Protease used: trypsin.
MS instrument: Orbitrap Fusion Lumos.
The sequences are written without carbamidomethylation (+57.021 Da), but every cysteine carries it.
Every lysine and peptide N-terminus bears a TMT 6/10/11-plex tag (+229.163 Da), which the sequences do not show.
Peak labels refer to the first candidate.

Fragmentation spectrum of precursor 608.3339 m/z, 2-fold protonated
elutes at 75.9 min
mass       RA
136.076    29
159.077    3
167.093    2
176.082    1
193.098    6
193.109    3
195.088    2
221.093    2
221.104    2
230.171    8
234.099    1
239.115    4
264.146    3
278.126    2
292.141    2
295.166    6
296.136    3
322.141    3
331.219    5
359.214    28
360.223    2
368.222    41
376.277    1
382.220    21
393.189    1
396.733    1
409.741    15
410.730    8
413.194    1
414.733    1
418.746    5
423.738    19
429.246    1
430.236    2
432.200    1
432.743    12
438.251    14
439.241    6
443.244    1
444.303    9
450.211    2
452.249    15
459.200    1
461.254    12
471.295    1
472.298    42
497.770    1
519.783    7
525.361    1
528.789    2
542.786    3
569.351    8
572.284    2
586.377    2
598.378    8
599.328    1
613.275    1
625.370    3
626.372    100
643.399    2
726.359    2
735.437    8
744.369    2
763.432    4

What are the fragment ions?
295.17 [y2 +YL]; 744.37 [y7]; 359.21 [b1 +E]; 472.30 [b2 +L]; 569.35 [b3 +P]; 626.37 [b4 +G]; 763.43 [b5 +H]; 382.22 [b5²⁺]; 432.74 [b6²⁺ +T]; 461.25 [b7²⁺ +G]; 542.79 [b8²⁺ +Y]; 572.28 [y5-H2O]; 726.36 [y7-H2O]; 423.74 [b6-H2O²⁺]; 452.25 [b7-H2O²⁺]; 331.22 [a1]; 444.30 [a2]; 598.38 [a4]; 735.44 [a5]; 599.33 [precursor-H2O²⁺]; 159.08 [internal-TG]; 167.09 [internal-GH-CO]; 193.10 [internal-GY-CO]; 195.09 [internal-GH]; 221.09 [internal-GY]; 221.10 [internal-HT-H2O]; 239.12 [internal-HT]; 278.13 [internal-GHT-H2O]; 292.14 [internal-PGH]; 296.14 [internal-GHT]; 322.14 [internal-TGY]; 393.19 [internal-PGHT]; 450.21 [internal-PGHTG]; 459.20 [internal-HTGY]; 613.28 [internal-PGHTGY]; 136.08 [imm(Y)]; 230.17 [tag ion]

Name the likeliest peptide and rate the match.
ELPGHTGYL, 0.99